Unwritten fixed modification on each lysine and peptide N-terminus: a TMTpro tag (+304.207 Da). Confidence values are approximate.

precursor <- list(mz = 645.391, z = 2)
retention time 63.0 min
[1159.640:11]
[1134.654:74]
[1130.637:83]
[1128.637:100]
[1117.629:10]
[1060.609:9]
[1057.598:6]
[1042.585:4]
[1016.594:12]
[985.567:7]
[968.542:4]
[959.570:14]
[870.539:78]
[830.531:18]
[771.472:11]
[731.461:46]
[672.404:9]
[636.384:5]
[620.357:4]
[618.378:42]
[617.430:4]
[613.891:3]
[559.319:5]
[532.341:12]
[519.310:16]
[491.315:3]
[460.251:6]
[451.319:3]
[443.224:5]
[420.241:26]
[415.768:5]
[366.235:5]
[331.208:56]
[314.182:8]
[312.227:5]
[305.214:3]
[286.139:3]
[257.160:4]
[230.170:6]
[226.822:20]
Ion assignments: 257.160: y2-NH3+; 286.139: int(VEG); 305.214: cleaved tag; 312.227: int(VVL); 314.182: y3-NH3+; 331.208: y3+; 420.241: b1+; 443.224: y4-NH3+; 460.251: y4+; 491.315: a2+; 519.310: b2+; 559.319: y5+; 618.378: b3+; 636.384: precursor-H2O++; 672.404: y6+; 731.461: b4+; 771.472: y7+; 830.531: b5+; 870.539: y8+; 959.570: b6+; 1016.594: b7+
Best hit: DVVLVEGVR (0.99)
PTMs: only the fixed ones
Formula: C51[13C]7H101N13[15N]2O17
Share of listed intensity explained: 50%
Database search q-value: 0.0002
Measured neutral mass: 1288.767 Da
Residues the ladder does not order: V8-R9

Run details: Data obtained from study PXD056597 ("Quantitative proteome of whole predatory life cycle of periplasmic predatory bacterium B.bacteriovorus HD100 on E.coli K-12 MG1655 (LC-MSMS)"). This one is from Bdellovibrio bacteriovorus HD100. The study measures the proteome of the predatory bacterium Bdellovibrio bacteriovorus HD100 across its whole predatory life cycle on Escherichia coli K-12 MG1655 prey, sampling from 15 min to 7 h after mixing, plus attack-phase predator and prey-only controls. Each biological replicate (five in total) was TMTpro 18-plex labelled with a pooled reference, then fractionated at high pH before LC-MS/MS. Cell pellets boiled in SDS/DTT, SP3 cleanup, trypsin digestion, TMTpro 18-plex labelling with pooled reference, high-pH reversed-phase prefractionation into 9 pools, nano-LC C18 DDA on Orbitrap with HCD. Sample details: strain: HD100 and K-12 MG1655; material: cell pellet; genotype: wild type; medium: Ca/HEPES buffer. Peptides were generated by digestion with trypsin. Measurements were performed with Orbitrap Fusion Lumos as the instrument.